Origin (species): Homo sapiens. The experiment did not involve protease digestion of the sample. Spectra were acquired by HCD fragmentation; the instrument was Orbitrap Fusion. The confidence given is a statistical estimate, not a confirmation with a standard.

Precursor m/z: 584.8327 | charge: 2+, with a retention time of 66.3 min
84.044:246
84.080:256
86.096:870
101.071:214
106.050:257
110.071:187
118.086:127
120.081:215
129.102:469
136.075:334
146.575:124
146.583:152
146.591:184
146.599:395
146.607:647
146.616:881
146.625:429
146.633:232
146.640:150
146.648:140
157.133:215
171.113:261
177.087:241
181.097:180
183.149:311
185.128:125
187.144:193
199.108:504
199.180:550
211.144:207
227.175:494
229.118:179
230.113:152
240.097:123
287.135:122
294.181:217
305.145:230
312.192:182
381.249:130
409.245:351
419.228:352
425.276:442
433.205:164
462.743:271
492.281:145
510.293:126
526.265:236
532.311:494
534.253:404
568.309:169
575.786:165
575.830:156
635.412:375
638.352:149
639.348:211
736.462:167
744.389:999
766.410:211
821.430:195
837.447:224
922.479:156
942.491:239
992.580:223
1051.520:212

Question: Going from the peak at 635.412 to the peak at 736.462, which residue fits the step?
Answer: The gap comes to 101.050. The residue that fits is threonine (T), residue mass 101.048.

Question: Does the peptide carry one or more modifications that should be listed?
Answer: The answer is no.

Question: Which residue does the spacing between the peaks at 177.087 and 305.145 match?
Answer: The observed gap, 128.058, agrees with the residue mass of glutamine (Q), 128.059.

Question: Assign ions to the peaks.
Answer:
106.050,y1
177.087,y2
305.145,y3
433.205,y4
534.253,y5
744.389,y7
942.491,y9
227.175,b2
425.276,b4
635.412,b6
736.462,b7
992.580,b9
287.135,y3-H2O
199.180,a2
575.830,precursor-H2O^2
294.181,LPT-H2O internal
312.192,LPT internal
409.245,LPTP internal
510.293,PTPIT internal
568.309,PITQQ internal
638.352,PTPITQ internal
639.348,PITQQA internal
84.044,immonium Q-NH3
86.096,immonium L/I
101.071,immonium Q

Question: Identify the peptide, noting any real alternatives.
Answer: LLPTPITQQAS
Estimated probability: 99%

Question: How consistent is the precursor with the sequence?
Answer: The mass error is +0.8 ppm, as the calculated m/z is 584.8322.

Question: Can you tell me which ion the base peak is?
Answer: Ion: y7. m/z: 744.389. Corresponds to the last 7 residues (PITQQAS), charge 1+.